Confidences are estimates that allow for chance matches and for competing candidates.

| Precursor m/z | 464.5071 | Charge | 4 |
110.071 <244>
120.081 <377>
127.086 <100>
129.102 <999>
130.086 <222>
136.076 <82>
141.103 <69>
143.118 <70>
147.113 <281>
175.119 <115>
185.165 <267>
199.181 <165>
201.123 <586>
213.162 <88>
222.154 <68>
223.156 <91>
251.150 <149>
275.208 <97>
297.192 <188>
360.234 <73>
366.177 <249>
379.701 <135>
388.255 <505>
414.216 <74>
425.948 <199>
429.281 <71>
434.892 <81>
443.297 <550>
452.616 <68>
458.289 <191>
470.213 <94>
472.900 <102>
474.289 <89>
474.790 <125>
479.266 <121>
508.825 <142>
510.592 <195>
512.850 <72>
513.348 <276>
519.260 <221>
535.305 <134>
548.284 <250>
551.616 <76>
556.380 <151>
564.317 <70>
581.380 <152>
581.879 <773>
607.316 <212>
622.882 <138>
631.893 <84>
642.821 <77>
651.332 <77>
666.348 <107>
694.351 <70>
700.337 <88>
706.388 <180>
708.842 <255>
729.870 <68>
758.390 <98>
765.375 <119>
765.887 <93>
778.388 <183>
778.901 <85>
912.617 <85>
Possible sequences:
#1 VIIIDQNTGREMPGRR (confidence 90%)
Mods: none
Elemental formula: C77H135N27O24S
Calculated monoisotopic mass: 1853.9894 Da
Error: +5.3 ppm
Share of listed intensity explained: 16%
Bonds covered: 6 of 15
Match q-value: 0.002
From protein: Protein translocase subunit SecA (secA, B2UPV6)
Protein's organism: Akkermansia muciniphila
Neutral mass: 1853.999 Da
Order not shown by the fragments: V1-I2, Q6-P13, G14-R15
Annotated peaks:
- a2, 185.165
- y12 2+, 708.842
- y14 3+, 548.284
- y3 3+, 130.086
- y13 3+, 510.592
- y13 2+, 765.375
- y1, 175.119
- y12 3+, 472.900
- b2, 213.162
- y12-NH3 2+, 700.337
- y11 2+, 651.332
- y11-NH3 2+, 642.821
Further peaks fit a co-eluting peptide: DIHIQVKLPAKK, charge 3, m/z 463.96; its peaks: y1 147.113, y2 275.208, b3 366.177, y4 443.297, y5 556.380, b5 607.316, b6 706.388

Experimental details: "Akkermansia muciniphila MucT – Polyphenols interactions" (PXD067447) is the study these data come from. Taxonomy: Akkermansia muciniphila ATCC BAA-835. The peptides result from digestion with trypsin. Run on Orbitrap Exploris 480, fragmented with HCD.